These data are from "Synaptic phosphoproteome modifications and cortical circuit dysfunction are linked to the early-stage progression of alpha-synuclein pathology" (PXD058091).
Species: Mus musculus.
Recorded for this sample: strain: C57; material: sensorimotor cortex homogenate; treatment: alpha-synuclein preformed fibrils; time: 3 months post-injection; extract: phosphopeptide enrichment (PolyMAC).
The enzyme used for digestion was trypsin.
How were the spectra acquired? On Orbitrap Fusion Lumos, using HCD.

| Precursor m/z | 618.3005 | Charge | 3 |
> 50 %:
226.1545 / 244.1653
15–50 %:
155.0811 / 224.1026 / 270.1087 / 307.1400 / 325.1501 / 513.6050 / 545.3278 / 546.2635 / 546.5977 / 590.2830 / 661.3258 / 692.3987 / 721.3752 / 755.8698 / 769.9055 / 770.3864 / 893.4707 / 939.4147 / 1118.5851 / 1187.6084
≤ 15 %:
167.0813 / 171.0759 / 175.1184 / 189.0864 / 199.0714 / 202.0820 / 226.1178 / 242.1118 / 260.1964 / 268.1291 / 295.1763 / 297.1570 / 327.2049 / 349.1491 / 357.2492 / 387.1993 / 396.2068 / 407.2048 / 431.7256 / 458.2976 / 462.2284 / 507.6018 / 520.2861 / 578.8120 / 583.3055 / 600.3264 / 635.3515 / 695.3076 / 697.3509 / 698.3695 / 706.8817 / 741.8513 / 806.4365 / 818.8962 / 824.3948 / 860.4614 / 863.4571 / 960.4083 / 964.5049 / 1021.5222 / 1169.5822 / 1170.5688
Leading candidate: GPSTPKS[+79.9663]PGASNFSTLPK (very high)
PTMs: phosphorylation on S7
Calculated mass: 1851.8768 Da
Error: +1.6 ppm
Matched intensity: 54%
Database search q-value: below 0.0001
Taxon: Mus musculus
Measured neutral mass: 1851.880 Da
Peaks accounted for: 244.1653 [y2] | 357.2492 [y3] | 458.2976 [y4] | 545.3278 [y5] | 692.3987 [y6] | 806.4365 [y7] | 893.4707 [y8] | 964.5049 [y9] | 1021.5222 [y10] | 1118.5851 [y11] | 755.8698 [y14²⁺] | 155.0811 [b2] | 242.1118 [b3] | 960.4083 [b10] | 226.1545 [y2-H2O] | 1187.6084 [y12-H3PO4] | 706.8817 [y14-H3PO4²⁺] | 224.1026 [b3-H2O] | 325.1501 [b4-H2O] | 396.2068 [b9-H3PO4²⁺] | 431.7256 [b10-H3PO4²⁺] | 171.0759 [ST-H2O internal] | 189.0864 [ST internal] | 202.0820 [SN internal] | 226.1178 [PGA internal] | 349.1491 [SNF internal]